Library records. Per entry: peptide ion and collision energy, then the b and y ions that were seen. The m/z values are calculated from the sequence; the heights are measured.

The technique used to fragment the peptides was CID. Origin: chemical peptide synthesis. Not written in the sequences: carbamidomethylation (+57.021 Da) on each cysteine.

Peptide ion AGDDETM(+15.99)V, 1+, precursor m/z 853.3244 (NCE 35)
359.120:19(b4) 366.169:46(y3) 488.162:8(b5) 495.212:7(y4) 589.210:56(b6)
610.239:3(y5) 725.266:4(y6) 736.245:100(b7) 782.287:12(y7)

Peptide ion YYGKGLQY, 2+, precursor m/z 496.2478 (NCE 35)
182.081:44(y1) 256.629:3(b4²⁺) 285.140:5(b5²⁺) 310.140:13(y2) 327.134:40(b2)
333.184:3(y6²⁺) 341.682:7(b6²⁺) 384.155:9(b3) 405.711:39(b7²⁺) 414.716:11(y7²⁺)
423.224:7(y3) 480.245:16(y4) 512.250:3(b4) 569.272:6(b5) 608.340:2(y5)
665.362:100(y6) 682.356:18(b6) 810.414:71(b7) 828.425:8(y7)

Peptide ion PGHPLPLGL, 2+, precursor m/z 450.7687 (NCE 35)
132.102:2(y1) 189.123:16(y2) 292.140:18(b3) 300.169:7(b6²⁺) 302.207:3(y3)
356.711:15(b7²⁺) 385.221:23(b8²⁺) 389.193:4(b4) 399.260:100(y4) 502.277:98(b5)
512.344:3(y5) 599.330:4(b6) 609.397:23(y6) 712.414:39(b7) 769.436:17(b8)

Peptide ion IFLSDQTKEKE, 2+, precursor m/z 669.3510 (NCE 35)
261.160:34(b2) 276.155:12(y2) 374.244:8(b3) 405.198:5(y3) 439.217:5(y7²⁺)
461.276:5(b4) 467.256:3(b8²⁺) 482.733:6(y8²⁺) 531.777:4(b9²⁺) 533.293:6(y4)
539.275:71(y9²⁺) 576.303:9(b5) 595.824:100(b10²⁺) 612.809:18(y10²⁺) 634.341:15(y5)
704.361:2(b6) 762.399:14(y6) 805.409:4(b7) 877.426:12(y7) 933.504:5(b8)
964.458:36(y8) 1062.547:35(b9) 1077.542:43(y9) 1190.642:3(b10)

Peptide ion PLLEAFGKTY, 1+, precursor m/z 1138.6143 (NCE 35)
324.228:1(b3) 411.224:4(y3) 453.271:10(b4) 468.245:3(y4) 524.308:24(b5)
615.314:14(y5) 671.376:45(b6) 686.351:16(y6) 728.398:23(b7) 815.393:7(y7)
856.493:97(b8) 928.477:10(y8) 957.540:100(b9) 1041.562:2(y9)

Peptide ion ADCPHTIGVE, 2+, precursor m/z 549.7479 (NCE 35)
187.071:5(b2) 247.129:6(y2) 304.150:9(y3) 347.102:24(b3) 398.176:1(b7²⁺)
417.234:6(y4) 426.687:4(b8²⁺) 444.155:4(b4) 456.716:100(y8²⁺) 476.221:54(b9²⁺)
514.229:16(y9²⁺) 518.282:13(y5) 581.214:7(b5) 655.341:4(y6) 682.261:6(b6)
752.394:69(y7) 795.345:29(b7) 852.367:14(b8) 912.424:18(y8) 951.435:86(b9)

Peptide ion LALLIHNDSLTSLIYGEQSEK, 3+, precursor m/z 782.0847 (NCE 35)
276.155:2(y2) 363.187:9(y3) 420.690:2(y7²⁺) 477.232:5(y8²⁺) 491.246:6(y4)
524.381:1(b5) 533.774:2(y9²⁺) 545.816:3(b10²⁺) 577.290:3(y10²⁺) 596.340:5(b11²⁺)
620.289:12(y5) 627.814:4(y11²⁺) 639.856:9(b12²⁺) 661.440:4(b6) 677.310:86(y6)
684.356:3(y12²⁺) 696.398:48(b13²⁺) 727.872:7(y13²⁺) 752.940:100(b14²⁺) 834.472:54(b15²⁺)
840.373:87(y7) 842.407:12(y15²⁺) 862.983:13(b16²⁺) 890.509:3(b8) 910.937:2(y16²⁺)
927.504:12(b17²⁺) 953.457:44(y8) 967.479:1(y17²⁺) 977.541:4(b9) 991.533:26(b18²⁺)
1035.049:14(b19²⁺) 1066.542:5(y9) 1080.563:1(y19²⁺) 1090.625:13(b10) 1099.571:23(b20²⁺)
1153.573:4(y10) 1191.673:3(b11) 1254.621:1(y11) 1278.705:2(b12) 1391.789:5(b13)
1504.873:2(b14)

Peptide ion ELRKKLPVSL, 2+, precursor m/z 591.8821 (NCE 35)
219.134:5(y2) 399.235:3(b3) 415.255:27(y4) 433.285:6(b7²⁺) 470.819:6(y8²⁺)
482.819:76(b8²⁺) 526.335:56(b9²⁺) 527.330:100(b4) 528.339:11(y5) 655.425:13(b5)
656.434:6(y6) 768.509:41(b6) 784.529:3(y7) 964.630:3(b8)

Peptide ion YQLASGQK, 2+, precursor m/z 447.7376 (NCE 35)
147.113:1(y1) 275.171:14(y2) 292.129:55(b2) 332.193:2(y3) 366.206:2(y7²⁺)
405.213:14(b3) 419.225:8(y4) 476.250:3(b4) 490.262:26(y5) 563.282:1(b5)
603.346:100(y6) 731.405:4(y7) 748.362:1(b7)

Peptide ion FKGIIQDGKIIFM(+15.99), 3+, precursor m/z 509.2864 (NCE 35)
166.053:15(y1) 276.171:11(b2) 280.184:4(b5²⁺) 313.122:65(y2) 333.192:2(b3)
344.213:33(b6²⁺) 362.707:8(y6²⁺) 401.727:22(b7²⁺) 420.220:12(y7²⁺) 426.206:7(y3)
430.237:6(b8²⁺) 446.276:13(b4) 484.250:22(y8²⁺) 494.285:11(b9²⁺) 539.290:5(y4)
540.792:14(y9²⁺) 550.827:15(b10²⁺) 559.360:42(b5) 597.334:1(y10²⁺) 607.369:100(b11²⁺)
625.844:9(y11²⁺) 667.385:11(y5) 680.903:89(b12²⁺) 687.419:18(b6) 689.892:5(y12²⁺)
724.406:27(y6) 802.446:5(b7) 839.433:59(y7) 967.492:1(y8)

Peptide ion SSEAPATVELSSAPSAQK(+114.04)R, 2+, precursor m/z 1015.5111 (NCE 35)
417.257:2(y2) 543.241:1(b6) 545.315:5(y3) 616.353:3(y4) 644.289:2(b7)
703.385:2(y5) 743.357:5(b8) 744.394:2(y13²⁺) 800.437:100(y6) 828.439:37(y15²⁺)
863.958:10(y16²⁺) 871.474:27(y7) 872.400:10(b9) 928.455:2(b18²⁺) 958.506:34(y8)
985.484:8(b10) 1045.538:39(y9) 1072.516:4(b11) 1158.623:19(y10) 1159.548:8(b12)
1230.585:9(b13) 1287.665:38(y11) 1386.734:11(y12) 1487.781:7(y13) 1558.818:2(y14)
1655.871:8(y15) 1855.903:3(b18)

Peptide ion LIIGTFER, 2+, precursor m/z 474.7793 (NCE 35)
227.175:42(b2) 340.259:10(b3) 361.695:16(y6²⁺) 397.281:3(b4) 418.237:8(y7²⁺)
451.230:6(y3) 498.329:2(b5) 552.278:5(y4) 609.299:29(y5) 722.383:100(y6)

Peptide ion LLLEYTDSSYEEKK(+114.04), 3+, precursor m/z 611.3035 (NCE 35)
227.175:15(b2) 261.156:2(y1) 340.259:4(b3) 389.251:2(y2) 405.703:5(y5²⁺)
449.219:2(y6²⁺) 469.302:4(b4) 492.735:3(y7²⁺) 518.293:7(y3) 550.249:3(y8²⁺)
600.773:7(y9²⁺) 632.365:3(b5) 647.336:10(y4) 682.304:14(y10²⁺) 746.826:21(y11²⁺)
786.377:1(b13²⁺) 803.368:100(y12²⁺) 810.399:3(y5) 848.440:2(b7) 859.910:14(y13²⁺)
897.431:1(y6) 1022.504:3(b9)